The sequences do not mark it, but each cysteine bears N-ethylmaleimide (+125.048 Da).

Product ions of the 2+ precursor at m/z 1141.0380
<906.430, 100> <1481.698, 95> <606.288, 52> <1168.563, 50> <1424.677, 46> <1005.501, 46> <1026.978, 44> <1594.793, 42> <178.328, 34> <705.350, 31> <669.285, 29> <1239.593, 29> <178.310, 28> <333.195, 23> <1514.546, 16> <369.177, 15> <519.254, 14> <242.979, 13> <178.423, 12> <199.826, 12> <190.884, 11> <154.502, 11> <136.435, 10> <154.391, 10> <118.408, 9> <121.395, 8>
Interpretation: EVGTDGQLGGQAYVSNVSGEWK
Match probability: 99%
PTMs: none
Monoisotopic mass: 2280.0659 Da
Error: -1.9 ppm
Bonds covered: 12 of 21
Identified fragments: y2 (333.20), b4-H2O (369.18), y4 (519.25), y5 (606.29), b7-H2O (669.29), y6 (705.35), y8 (906.43), y9 (1005.50), y20(2+) (1026.98), y10 (1168.56), y11 (1239.59), y13 (1424.68), y14 (1481.70), y15 (1594.79)

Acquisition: Organisms in this study: Yarrowia lipolytica and Rhodotorula toruloides. The sample: strain: IFO0880; material: cells; method: label-free data-dependent acquisition, Orbitrap Fusion Lumos. The peptides come from proteins digested with trypsin. Fragmentation type: HCD.